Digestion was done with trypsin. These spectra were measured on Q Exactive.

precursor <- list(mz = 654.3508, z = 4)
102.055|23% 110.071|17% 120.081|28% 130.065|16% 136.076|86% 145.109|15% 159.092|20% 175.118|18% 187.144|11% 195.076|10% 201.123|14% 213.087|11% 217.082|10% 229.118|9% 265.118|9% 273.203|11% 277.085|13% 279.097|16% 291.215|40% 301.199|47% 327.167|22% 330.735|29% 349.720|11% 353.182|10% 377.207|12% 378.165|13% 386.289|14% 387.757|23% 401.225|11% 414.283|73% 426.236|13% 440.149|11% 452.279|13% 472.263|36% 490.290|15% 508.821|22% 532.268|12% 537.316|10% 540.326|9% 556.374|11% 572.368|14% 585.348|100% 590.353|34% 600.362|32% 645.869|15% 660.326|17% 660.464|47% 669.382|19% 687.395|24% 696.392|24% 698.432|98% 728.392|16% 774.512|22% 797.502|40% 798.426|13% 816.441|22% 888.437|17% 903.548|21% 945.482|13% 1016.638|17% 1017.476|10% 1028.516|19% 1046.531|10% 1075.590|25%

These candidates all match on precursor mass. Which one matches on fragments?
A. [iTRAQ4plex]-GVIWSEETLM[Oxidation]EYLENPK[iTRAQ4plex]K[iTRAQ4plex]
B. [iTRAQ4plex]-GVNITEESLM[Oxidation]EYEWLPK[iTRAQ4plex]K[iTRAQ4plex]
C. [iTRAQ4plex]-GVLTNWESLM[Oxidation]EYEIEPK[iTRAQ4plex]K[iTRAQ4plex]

Candidate A. Number of matched b and y ions: 18 for A, 4 for B and 5 for C.

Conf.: 99%
Fragment matches: y1 +K[iTRAQ4plex] (291.215); y3 +PK[iTRAQ4plex] (660.464); y3^2 (330.735); y4 +N (774.512); y4^2 (387.757); y5 +E (903.548); y5^2 (452.279); y6 +L (1016.638); y6^2 (508.821); y7^2 +Y (590.353); y9^2 +M[Oxidation]E (728.392); b2 +[iTRAQ4plex]-GV (301.199); b3 +I (414.283); b4 +W (600.362); b5 +S (687.395); b6 +E (816.441); b7 +E (945.482); b8 +T (1046.531); y8-18^2 (645.869); y9-64^2 (696.392); b5-18 (669.382); b6-18 (798.426); b8-18 (1028.516); a2 (273.203); a3 (386.289); a4 (572.368); internal SE (217.082); internal M[Oxidation]E (277.085); internal M[Oxidation]EY (440.149); imm E (102.055); imm Y (136.076); imm W (159.092); intact tag (145.109)